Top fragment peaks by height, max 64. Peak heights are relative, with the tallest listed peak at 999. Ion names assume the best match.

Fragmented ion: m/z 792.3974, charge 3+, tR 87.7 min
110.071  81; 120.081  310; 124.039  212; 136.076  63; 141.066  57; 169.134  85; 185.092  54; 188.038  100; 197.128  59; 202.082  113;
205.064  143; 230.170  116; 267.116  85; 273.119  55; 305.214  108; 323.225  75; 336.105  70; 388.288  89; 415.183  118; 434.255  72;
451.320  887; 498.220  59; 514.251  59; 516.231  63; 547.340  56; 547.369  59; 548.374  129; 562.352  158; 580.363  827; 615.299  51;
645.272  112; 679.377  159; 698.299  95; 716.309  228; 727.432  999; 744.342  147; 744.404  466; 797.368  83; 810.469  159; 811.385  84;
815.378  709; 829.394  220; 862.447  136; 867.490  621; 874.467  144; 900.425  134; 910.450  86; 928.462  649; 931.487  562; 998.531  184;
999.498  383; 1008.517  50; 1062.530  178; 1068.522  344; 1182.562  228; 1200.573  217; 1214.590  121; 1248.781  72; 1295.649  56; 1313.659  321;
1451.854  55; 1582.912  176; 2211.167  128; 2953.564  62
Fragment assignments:
451.32 → y(1) +K(+304.21)
580.36 → y(2) +E
727.43 → y(3) +F
874.47 → y(4) +M(+15.99)
931.49 → y(5) +G
1062.53 → y(6) +M
197.13 → b(2) +VP
514.25 → b(5) +STE
615.30 → b(6) +T
744.34 → b(7) +E
815.38 → b(8) +A
928.46 → b(9) +L
999.50 → b(10) +A
1200.57 → b(12) +SN
1313.66 → b(13) +L
562.35 → y(2)-H2O
810.47 → y(4)-CH4SO
867.49 → y(5)-CH4SO
998.53 → y(6)-CH4SO
797.37 → b(8)-H2O
910.45 → b(9)-H2O
1068.52 → b(11)-H2O
1182.56 → b(12)-H2O
1295.65 → b(13)-H2O
169.13 → a(2)
185.09 → int PS
202.08 → int SN
205.06 → int GM(+15.99)
273.12 → int ASN
336.11 → int MGM(+15.99)
415.18 → int PSTE
516.23 → int PSTET
645.27 → int PSTETE
120.08 → imm. F
305.21 → cleaved tag
Best candidate: VPSTETEALASNLMGM(+15.99)FEK(+304.21)
Match probability: 98%
Modifications: oxidation on M16 and a TMTpro tag on K19 | Chemical formula: C96[13C]7H168N22[15N]2O35S2 | Precursor mass error: -0.7 ppm | Bond coverage: 14 of 18 | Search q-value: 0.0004 | Source protein: Rab GDP dissociation inhibitor alpha (Gdi1, P50398) | Position in protein: 119-137 | Protein's organism: Rattus norvegicus | Observed mass: 2374.170 Da

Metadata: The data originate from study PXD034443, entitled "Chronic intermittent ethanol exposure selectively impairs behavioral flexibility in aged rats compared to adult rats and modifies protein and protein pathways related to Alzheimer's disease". The material is from Rattus norvegicus. Sample details: material: hippocampus; time: young adult (8 weeks old at start); tmt mix: ethanol gavage and water gavage rats; fraction: 21. Cleavage enzyme: trypsin. Tandem mass spectra were obtained on Q Exactive HF.